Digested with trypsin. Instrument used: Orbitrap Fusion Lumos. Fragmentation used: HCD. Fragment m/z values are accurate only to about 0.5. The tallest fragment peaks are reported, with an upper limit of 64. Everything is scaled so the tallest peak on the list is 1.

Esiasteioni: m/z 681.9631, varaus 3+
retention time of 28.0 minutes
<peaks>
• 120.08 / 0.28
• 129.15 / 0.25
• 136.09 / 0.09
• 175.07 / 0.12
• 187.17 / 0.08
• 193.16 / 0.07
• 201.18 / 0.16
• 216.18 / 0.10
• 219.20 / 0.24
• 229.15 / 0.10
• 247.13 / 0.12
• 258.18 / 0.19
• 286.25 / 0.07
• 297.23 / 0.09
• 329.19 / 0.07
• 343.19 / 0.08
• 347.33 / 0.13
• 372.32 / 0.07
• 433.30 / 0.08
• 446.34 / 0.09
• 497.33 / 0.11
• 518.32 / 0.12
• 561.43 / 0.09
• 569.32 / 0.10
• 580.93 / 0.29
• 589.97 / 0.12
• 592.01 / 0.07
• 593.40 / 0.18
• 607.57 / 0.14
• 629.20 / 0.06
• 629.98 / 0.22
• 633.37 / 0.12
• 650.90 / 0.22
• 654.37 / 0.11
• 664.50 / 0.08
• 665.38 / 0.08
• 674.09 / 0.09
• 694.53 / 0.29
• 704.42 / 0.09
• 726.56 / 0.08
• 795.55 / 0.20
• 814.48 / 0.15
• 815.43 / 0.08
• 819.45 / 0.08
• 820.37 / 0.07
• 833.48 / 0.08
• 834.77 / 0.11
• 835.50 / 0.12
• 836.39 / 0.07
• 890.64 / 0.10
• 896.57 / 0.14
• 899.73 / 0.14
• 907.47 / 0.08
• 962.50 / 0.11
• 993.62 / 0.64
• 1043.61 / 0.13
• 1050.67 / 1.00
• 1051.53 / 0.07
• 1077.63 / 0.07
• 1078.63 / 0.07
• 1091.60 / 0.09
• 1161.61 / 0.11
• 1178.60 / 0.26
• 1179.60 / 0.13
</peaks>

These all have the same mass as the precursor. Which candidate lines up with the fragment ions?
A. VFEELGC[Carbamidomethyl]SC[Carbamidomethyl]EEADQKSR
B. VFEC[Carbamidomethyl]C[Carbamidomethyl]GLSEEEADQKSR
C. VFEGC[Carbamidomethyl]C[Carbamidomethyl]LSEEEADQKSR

C, that is, VFEGC[Carbamidomethyl]C[Carbamidomethyl]LSEEEADQKSR.

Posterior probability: 99%
Explained peaks: 120.08 Imm-F; 175.07 y1; 219.20 a2; 229.15 b2-H2O; 247.13 b2; 372.32 y3-H2O; 433.30 b4; 518.32 y4; 580.93 y10-H2O 2+; 589.97 y10 2+; 593.40 b5; 633.37 y5; 704.42 y6; 726.56 y12 2+; 833.48 y7; 834.77 y14 2+; 899.73 y15 2+; 962.50 y8; 1091.60 y9; 1178.60 y10; 1179.60 y10 iso1